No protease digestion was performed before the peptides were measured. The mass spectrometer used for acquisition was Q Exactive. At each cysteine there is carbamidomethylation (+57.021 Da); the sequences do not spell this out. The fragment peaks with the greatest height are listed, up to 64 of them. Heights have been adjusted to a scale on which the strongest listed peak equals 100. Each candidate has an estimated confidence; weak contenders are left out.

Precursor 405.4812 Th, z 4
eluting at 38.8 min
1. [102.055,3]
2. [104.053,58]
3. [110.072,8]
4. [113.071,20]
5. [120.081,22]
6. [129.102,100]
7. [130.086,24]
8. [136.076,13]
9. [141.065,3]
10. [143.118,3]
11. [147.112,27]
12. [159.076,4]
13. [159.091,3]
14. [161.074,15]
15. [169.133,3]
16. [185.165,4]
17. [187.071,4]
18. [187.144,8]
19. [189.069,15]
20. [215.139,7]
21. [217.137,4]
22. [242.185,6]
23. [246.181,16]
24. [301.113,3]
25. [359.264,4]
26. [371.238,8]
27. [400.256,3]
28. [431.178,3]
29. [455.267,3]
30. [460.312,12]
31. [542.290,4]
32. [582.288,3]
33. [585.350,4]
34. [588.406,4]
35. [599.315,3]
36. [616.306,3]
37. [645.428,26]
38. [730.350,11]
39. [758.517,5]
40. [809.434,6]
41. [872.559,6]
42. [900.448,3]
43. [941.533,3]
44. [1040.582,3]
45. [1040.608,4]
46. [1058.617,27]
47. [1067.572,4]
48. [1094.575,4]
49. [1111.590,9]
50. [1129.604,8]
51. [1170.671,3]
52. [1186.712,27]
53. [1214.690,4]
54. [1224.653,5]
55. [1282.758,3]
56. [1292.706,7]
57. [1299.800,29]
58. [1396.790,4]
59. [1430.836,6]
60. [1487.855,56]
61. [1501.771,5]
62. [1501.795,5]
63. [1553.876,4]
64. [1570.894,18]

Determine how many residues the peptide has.
Number of residues: 15.

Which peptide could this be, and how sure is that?
MGMLKGENLGKTIVK
Match confidence: 0.99

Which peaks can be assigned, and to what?
mz,ion
147.11,y1
246.18,y2
359.26,y3
460.31,y4
588.41,y5
645.43,y6
758.52,y7
872.56,y8
1058.62,y10
1186.71,y11
1299.80,y12
1430.84,y13
1487.86,y14
189.07,b2
129.10,y1-H2O
130.09,y1-NH3
1040.61,y10-H2O
585.35,y11-NH3^2+
161.07,a2
159.08,internal GE-CO
187.07,internal GE
187.14,internal TI-CO
215.14,internal TI
242.19,internal LK
301.11,internal GEN
400.26,internal LGKT
102.06,immonium E
104.05,immonium M

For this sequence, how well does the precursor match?
Referenced to the computed m/z of 405.4809, the error is +0.7 ppm.